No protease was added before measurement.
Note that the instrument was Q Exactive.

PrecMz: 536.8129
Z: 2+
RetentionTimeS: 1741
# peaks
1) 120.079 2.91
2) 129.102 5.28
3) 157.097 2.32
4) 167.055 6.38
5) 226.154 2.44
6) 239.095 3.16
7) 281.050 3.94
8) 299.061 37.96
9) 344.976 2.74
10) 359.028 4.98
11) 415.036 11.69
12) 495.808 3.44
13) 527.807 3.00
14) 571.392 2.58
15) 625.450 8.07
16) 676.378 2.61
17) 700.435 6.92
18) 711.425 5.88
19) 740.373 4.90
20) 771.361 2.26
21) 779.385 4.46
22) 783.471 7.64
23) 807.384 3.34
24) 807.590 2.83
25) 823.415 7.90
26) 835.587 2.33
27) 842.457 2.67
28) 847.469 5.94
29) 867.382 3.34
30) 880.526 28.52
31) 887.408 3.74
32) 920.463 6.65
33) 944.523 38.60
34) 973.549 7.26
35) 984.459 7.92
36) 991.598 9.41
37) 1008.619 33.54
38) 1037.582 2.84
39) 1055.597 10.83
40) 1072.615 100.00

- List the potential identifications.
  {"KPM(+15.99)EIARIV": "99%"}

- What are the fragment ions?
  1072.615: precursor
944.523: y8
880.526: y8-64
783.471: y7-64
700.435: y6
847.469: y7
527.807: precursor-18^2
842.457: b7
571.392: y5
226.154: b2

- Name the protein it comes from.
  Signal transducer and activator of transcription 3 (STAT3, P40763), residues 97 to 105.

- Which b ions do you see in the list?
  b2 and b7.

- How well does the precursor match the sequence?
  Since the calculated m/z is 536.8128, the error works out to +0.2 ppm.

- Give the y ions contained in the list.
  y5, y6, y7 and y8.